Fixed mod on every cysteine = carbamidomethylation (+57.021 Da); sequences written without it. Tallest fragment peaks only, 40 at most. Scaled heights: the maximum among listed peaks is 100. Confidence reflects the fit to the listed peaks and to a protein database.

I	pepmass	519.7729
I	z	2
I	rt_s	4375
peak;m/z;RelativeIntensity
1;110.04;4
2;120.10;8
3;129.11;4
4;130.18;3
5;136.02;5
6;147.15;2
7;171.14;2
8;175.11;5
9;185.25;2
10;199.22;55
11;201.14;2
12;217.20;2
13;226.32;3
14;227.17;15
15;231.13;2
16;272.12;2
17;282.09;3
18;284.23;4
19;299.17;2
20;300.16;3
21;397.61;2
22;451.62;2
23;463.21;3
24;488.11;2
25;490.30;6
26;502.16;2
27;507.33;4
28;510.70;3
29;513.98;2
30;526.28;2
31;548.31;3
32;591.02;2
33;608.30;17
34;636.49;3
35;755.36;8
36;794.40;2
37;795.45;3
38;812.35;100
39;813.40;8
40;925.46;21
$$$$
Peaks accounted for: 120.10 -> imm(F), 175.11 -> y1, 199.22 -> a2, 227.17 -> b2, 272.12 -> y2-NH3, 284.23 -> b3, 463.21 -> y7(2+), 490.30 -> y3-NH3, 507.33 -> y3, 608.30 -> y4, 755.36 -> y5, 794.40 -> y6-H2O, 812.35 -> y6, 813.40 -> y6 13C, 925.46 -> y7
Top candidate: ILGFTW(diox)NR [0.90]
PTMs: dioxidation on W6 | Calculated mass: 1037.5294 Da | Error: +1.7 ppm | Measured neutral mass: 1037.531 Da | Order not shown by the fragments: W6-N7

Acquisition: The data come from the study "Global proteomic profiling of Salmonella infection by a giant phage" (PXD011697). organism=Salmonella phage SPN3US. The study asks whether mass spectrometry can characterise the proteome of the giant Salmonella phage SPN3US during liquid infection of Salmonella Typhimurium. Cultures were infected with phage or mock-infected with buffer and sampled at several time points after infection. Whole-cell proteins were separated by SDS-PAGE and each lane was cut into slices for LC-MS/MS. Recorded for this sample: material: cells; medium: M9CA medium with glucose. Digestion: trypsin. Tandem mass spectra were obtained on Orbitrap Fusion Lumos. Fragment m/z values are accurate only to about 0.5.